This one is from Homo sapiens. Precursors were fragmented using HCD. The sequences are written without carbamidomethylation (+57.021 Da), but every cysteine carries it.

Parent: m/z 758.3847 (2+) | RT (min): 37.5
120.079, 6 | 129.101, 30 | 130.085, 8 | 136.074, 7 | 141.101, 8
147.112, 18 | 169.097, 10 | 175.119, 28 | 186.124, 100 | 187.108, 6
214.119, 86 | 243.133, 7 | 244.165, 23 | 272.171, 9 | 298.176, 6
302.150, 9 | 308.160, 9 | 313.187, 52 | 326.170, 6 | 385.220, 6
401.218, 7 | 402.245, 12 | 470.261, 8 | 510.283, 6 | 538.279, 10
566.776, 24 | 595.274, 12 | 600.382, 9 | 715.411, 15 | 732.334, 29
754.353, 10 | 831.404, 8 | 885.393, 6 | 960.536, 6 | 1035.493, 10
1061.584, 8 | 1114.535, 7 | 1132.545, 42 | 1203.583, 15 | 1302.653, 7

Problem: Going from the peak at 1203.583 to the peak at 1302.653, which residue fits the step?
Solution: The gap comes to 99.070. The residue that fits is valine (V), residue mass 99.068.

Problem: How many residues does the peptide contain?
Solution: 14 residues long.

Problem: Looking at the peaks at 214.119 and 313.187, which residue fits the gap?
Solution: Delta = 99.068; match: valine (V) (residue mass 99.068).

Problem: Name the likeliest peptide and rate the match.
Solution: NVVAPGFVHTDMTK
Confidence in the match: 99%

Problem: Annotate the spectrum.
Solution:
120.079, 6 [imm. F] | 129.101, 30 [y1-H2O] | 130.085, 8 [y1-NH3] | 136.074, 7 [?] | 141.101, 8 [internal-AP-CO]
147.112, 18 [y1] | 169.097, 10 [internal-AP] | 175.119, 28 [?] | 186.124, 100 [a2] | 187.108, 6 [?]
214.119, 86 [b2] | 243.133, 7 [?] | 244.165, 23 [?] | 272.171, 9 [?] | 298.176, 6 [?]
302.150, 9 [internal-PGF] | 308.160, 9 [?] | 313.187, 52 [b3] | 326.170, 6 [?] | 385.220, 6 [?]
401.218, 7 [internal-PGFV] | 402.245, 12 [?] | 470.261, 8 [?] | 510.283, 6 [?] | 538.279, 10 [internal-PGFVH]
566.776, 24 [y10(2+)] | 595.274, 12 [y5] | 600.382, 9 [?] | 715.411, 15 [?] | 732.334, 29 [y6]
754.353, 10 [?] | 831.404, 8 [y7] | 885.393, 6 [?] | 960.536, 6 [?] | 1035.493, 10 [y9]
1061.584, 8 [?] | 1114.535, 7 [y10-H2O] | 1132.545, 42 [y10] | 1203.583, 15 [y11] | 1302.653, 7 [y12]

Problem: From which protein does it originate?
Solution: 3-oxoacyl-[acyl-carrier-protein] reductase (CBR4, Q8N4T8), residues 174 to 187.

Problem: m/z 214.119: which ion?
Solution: m/z 214.119 is due to b2, that is, the first 2 residues (NV), charge 1+.

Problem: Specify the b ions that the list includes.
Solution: b2 and b3.